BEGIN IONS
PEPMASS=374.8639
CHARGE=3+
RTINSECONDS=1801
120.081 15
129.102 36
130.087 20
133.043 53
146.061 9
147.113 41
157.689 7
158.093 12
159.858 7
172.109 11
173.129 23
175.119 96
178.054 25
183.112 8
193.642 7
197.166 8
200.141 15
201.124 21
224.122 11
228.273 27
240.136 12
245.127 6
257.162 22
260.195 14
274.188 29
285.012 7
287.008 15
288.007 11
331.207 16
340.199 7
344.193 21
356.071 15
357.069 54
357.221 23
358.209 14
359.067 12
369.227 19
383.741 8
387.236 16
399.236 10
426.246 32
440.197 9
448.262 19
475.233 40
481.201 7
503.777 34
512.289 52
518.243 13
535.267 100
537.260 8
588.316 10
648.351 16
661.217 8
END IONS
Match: KQSMLC(+57.02)TVR
Match probability: 0.99
Modifications: carbamidomethylation on C6 | Formula: C45H83N15O14S2 | Intensity explained: 42% | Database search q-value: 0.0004 | Precursor neutral mass: 1121.570 Da | Order taken from the database: K1-Q2, C6-T7
Annotation:
| m/z | ion |
|---|---|
| 175.119 | y1 +R |
| 274.188 | y2 +V |
| 535.267 | y4 +C(+57.02)T |
| 648.351 | y5 +L |
| 257.162 | b2 +KQ |
| 344.193 | b3 +S |
| 475.233 | b4 +M |
| 588.316 | b5 +L |
| 158.093 | y1-17 |
| 357.221 | y3-18 |
| 358.209 | y3-17 |
| 518.243 | y4-17 |
| 240.136 | b2-17 |
| 120.081 | b2-18^2+ |
| 133.043 | immonium C(cam) |

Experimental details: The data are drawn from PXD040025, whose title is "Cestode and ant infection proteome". Species of origin: Temnothorax nylanderi. Peptides were generated by digestion with trypsin. Instrument used: Q Exactive HF. Fragmentation used: HCD.